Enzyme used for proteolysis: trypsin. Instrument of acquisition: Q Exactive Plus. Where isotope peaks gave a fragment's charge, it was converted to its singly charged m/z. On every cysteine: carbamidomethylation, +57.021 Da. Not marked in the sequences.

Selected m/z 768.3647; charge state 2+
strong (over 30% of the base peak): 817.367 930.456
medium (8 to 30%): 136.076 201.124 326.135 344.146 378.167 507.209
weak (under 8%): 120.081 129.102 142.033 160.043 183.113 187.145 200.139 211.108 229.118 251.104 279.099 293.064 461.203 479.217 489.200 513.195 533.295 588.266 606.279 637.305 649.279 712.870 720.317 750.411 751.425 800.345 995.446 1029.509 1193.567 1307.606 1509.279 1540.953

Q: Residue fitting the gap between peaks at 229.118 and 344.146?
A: The interval measures 115.028 and matches aspartate (D), residue mass 115.027.

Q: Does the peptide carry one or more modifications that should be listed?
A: None to report.

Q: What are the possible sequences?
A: EVDYVIPANDDASK
Confidence: 0.99
Competing matches: none found

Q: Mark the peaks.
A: y6 649.279; y7 720.317; y8 817.367; y9 930.456; y10 1029.509; y12 1307.606; b2 229.118; b3 344.146; b4 507.209; b5 606.279; y1-H2O 129.102; y8-NH3 800.345; b2-H2O 211.108; b3-H2O 326.135; b4-H2O 489.200; b5-H2O 588.266; a2 201.124; a4 479.217; internal DY-CO 251.104; internal DY 279.099; internal VDY 378.167; internal PANDD 513.195; Y immonium 136.076

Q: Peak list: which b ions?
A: b2, b3, b4 and b5.

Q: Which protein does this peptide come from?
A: Small ribosomal subunit protein uS2 (rpsB, A5FJG9), residues 196 to 209.

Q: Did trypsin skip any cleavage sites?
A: Count: 0.

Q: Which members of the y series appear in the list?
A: y6, y7, y8, y9, y10 and y12.